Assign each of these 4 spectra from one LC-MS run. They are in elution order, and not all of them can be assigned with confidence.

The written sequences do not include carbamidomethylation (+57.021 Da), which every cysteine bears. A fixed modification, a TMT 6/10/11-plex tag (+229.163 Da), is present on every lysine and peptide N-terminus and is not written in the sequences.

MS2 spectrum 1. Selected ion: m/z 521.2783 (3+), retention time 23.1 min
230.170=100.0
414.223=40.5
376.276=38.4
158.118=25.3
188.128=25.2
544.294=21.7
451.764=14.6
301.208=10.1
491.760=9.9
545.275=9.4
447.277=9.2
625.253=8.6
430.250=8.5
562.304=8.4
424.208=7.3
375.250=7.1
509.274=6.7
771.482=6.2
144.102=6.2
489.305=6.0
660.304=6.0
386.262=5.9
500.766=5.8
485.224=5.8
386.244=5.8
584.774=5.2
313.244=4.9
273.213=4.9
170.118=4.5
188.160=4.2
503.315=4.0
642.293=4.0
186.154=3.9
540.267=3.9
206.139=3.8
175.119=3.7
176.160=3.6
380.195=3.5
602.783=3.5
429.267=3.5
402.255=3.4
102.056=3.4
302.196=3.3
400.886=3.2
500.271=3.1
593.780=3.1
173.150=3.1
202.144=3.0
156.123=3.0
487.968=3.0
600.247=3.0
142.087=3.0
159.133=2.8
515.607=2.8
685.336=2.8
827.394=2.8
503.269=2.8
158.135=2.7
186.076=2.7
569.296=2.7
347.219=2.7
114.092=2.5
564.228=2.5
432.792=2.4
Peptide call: AEDDMKK, carrying a calcium ion in place of two protons (+37.947 Da) at an undetermined site
Probability correct: 90%
Protein: Troponin T, fast skeletal muscle (Tnnt3, Q9QZ47)
Annotation:
102.056,imm E
230.170,intact tag
273.213,a1
301.208,b1
376.276,y1
402.255,a2
430.250,b2
432.792,y3++
500.271,y4-H2O++
500.766,y4-NH3++
509.274,y4++
515.607,precursor-NH3+++
545.275,b3
584.774,b6-H2O++
593.780,b6++

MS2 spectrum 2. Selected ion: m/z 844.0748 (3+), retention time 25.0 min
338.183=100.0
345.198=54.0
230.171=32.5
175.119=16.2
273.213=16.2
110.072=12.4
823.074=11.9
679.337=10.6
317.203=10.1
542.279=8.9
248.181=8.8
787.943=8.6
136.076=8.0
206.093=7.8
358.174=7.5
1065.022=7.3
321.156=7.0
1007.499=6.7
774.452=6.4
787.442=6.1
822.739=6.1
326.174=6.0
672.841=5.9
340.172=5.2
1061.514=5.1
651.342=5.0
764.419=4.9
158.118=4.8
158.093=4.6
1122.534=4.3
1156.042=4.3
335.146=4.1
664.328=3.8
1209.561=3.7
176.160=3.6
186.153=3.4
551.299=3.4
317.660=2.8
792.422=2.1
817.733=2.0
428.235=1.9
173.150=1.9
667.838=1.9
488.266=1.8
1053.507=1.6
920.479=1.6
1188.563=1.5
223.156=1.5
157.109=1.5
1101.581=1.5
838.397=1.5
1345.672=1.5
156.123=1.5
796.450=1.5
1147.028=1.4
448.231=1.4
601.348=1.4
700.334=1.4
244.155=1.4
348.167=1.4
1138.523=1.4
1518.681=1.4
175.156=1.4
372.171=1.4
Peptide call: N(deam)M(ox)NHIQSDNEYKQDYR
Probability correct: 55%
Other contenders: something unlisted (45%)
Annotation:
110.072,imm H
136.076,imm Y
157.109,y1-H2O
158.093,y1-NH3
175.119,y1
230.171,intact tag
317.203,a1
321.156,y2-NH3
338.183,y2
345.198,b1
372.171,b4++
428.235,b2-CH4SO
542.279,b3-CH4SO
551.299,y6++
601.348,KQD internal
664.328,y8-NH3++
672.841,y8++
679.337,b4-CH4SO
764.419,NEYK internal
792.422,b5-CH4SO
822.739,precursor-CH4SO+++
823.074,precursor-CH4SO+++ isotope
838.397,precursor-NH3+++
920.479,b6-CH4SO
1053.507,b7-H2O
1101.581,y6
1122.534,b8-CH4SO

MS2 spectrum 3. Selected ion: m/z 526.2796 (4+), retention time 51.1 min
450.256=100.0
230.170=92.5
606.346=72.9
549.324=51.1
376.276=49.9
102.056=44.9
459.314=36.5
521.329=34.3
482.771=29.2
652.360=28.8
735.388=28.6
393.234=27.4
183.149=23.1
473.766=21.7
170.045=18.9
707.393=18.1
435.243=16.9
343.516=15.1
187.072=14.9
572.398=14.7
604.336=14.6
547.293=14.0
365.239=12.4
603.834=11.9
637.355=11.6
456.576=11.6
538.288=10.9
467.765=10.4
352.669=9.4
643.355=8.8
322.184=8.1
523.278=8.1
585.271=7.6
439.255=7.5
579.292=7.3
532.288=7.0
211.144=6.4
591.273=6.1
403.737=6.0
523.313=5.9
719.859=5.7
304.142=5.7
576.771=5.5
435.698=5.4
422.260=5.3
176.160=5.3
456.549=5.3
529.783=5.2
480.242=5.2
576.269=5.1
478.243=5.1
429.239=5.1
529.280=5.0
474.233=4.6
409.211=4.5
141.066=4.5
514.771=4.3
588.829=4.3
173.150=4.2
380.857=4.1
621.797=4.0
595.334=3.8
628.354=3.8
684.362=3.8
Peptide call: YGVGEPLESAPVLM(ox)K and a calcium ion in place of two protons (+37.947 Da), position not fixed by the fragments
Probability correct: 90%
Protein: Titin (Ttn, A2ASS6)
Annotation:
102.056,imm E
230.170,intact tag
365.239,a1
376.276,y1
393.234,b1
422.260,a2
450.256,b2
459.314,y2-CH4SO
521.329,a3
523.313,y2
547.293,y8-CH4SO++
549.324,b3
572.398,y3-CH4SO
579.292,y8++
606.346,b4
652.360,y10-CH4SO++
684.362,y10++
707.393,a5
735.388,b5

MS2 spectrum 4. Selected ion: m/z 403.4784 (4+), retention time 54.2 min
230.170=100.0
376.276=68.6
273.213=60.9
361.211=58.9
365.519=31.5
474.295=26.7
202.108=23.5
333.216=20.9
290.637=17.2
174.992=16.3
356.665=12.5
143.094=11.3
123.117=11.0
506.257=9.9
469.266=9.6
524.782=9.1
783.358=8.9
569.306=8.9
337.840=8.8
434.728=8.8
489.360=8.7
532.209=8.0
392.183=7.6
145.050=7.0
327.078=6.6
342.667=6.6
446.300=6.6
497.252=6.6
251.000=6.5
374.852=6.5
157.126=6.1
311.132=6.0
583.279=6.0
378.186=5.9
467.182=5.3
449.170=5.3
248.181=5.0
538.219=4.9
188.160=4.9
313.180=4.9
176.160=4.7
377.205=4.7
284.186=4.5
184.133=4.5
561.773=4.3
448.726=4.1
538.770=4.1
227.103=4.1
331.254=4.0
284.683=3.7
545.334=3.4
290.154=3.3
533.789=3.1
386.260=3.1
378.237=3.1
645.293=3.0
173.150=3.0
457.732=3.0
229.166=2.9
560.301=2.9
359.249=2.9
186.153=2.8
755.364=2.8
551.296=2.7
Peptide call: MIAEAIPELK and a calcium ion in place of two protons (+37.947 Da), position not fixed by the fragments
Probability correct: 90%
Protein: Malate dehydrogenase, mitochondrial (Mdh2, P08249)
Annotation:
230.170,intact tag
333.216,a1
359.249,y1-NH3
361.211,b1
376.276,y1
446.300,a2
449.170,E(ca)AIP internal
474.295,b2
489.360,y2
524.782,y7-H2O++
533.789,y7++
545.334,b3
560.301,y8-H2O++
569.306,y8++
755.364,a5
783.358,b5

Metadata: The sample derives from Mus musculus. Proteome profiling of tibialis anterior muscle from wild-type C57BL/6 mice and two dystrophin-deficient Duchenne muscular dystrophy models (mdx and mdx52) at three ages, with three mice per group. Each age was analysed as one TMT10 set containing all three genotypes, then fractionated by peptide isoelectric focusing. Conditions of this sample: strain: C57BL/6 background; material: tibialis anterior muscle; health: mixed: healthy and Duchenne muscular dystrophy models; time: 16 weeks of age; multiplexed genotypes: wild type, mdx, mdx52 (3 mice each); fraction: IEF fraction 53. Digestion of the proteins employed trypsin. The instrument in this experiment was Q Exactive; ions were fragmented by HCD.